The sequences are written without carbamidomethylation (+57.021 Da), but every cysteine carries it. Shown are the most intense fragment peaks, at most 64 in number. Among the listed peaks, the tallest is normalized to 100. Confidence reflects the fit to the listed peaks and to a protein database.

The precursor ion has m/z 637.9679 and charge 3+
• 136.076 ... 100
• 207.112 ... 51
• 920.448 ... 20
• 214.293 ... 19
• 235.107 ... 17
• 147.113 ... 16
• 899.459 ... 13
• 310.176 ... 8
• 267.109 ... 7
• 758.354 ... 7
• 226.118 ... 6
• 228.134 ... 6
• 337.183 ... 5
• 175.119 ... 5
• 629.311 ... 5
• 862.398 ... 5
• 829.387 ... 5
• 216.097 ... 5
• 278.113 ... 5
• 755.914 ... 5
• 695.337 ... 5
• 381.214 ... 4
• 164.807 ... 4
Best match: YAYAKEHEPQNAEAYK [good, 90%]
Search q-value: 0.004; Observed mass: 1910.882 Da
Identified fragments: 147.113 = y1 | 310.176 = y2 | 381.214 = y3 | 695.337 = y6 | 920.448 = y8 | 235.107 = b2 | 207.112 = a2 | 226.118 = internal-PQ | 267.109 = internal-EH | 136.076 = imm Y

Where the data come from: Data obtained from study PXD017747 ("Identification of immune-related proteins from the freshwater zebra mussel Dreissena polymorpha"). Origin (species): Dreissena polymorpha. Protease used: trypsin. The measurements were made on Q Exactive HF.